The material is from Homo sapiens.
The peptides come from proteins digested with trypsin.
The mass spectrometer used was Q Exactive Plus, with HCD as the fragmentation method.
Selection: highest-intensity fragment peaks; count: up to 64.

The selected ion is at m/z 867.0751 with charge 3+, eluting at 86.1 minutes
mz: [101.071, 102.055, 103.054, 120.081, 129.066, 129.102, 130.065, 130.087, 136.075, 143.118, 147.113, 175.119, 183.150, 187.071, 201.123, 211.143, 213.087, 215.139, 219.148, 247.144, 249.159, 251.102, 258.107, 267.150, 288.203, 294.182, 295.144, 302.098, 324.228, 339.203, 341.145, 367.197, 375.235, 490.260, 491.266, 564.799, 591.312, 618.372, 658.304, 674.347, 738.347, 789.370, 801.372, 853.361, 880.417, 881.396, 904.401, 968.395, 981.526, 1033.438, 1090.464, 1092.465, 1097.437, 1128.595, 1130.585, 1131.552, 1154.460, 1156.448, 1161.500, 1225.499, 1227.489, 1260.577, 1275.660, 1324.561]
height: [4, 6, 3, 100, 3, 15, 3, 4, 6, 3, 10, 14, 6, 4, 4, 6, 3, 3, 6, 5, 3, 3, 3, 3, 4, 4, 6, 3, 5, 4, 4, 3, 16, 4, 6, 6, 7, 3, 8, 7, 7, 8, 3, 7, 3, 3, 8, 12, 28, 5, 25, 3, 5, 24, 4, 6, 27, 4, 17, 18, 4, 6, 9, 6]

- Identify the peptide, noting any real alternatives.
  {"AKEEEAPLLFFVAGEDDM[Oxidation]TDSLR": "90%"}

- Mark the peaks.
  y1 175.119; y2 288.203; y3 375.235; y4 490.260; y5 591.312; y6 738.347; y7 853.361; y8 968.395; y9 1097.437; y10 1154.460; y11 1225.499; y12 1324.561; b6 658.304; b9 981.526; b9 2+ 491.266; b10 1128.595; b10 2+ 564.799; b11 1275.660; y6-CH4SO 674.347; y7-CH4SO 789.370; y8-CH4SO 904.401; y9-CH4SO 1033.438; y10-CH4SO 1090.464; y11-CH4SO 1161.500; y12-CH4SO 1260.577; internal-AG-CO 101.071; internal-AG 129.066; internal-PL-CO 183.150; internal-GE 187.071; internal-SL 201.123; internal-PL 211.143; internal-FV-CO 219.148; internal-FV 247.144; internal-AGE 258.107; internal-FF-CO 267.150; internal-FF 295.144; internal-GED 302.098; internal-PLL 324.228; immonium E 102.055; immonium F 120.081

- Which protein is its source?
  Nucleoredoxin (NXN, Q6DKJ4), residues 361 to 383.